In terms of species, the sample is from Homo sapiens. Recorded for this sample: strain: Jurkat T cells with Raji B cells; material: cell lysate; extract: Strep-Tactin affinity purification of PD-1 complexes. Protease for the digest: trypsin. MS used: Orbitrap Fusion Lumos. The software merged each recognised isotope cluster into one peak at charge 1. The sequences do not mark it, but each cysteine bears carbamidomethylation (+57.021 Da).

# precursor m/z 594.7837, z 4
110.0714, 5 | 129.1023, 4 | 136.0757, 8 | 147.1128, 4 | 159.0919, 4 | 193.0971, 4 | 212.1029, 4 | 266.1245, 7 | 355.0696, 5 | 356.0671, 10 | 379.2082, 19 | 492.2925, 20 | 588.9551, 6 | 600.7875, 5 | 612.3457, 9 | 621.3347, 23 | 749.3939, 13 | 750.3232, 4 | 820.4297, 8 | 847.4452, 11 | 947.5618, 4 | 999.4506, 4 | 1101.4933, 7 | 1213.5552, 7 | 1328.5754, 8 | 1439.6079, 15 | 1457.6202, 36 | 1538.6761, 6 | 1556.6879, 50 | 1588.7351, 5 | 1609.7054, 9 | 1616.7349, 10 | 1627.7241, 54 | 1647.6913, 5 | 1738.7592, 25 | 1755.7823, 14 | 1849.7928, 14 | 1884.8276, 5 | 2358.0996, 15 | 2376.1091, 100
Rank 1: none found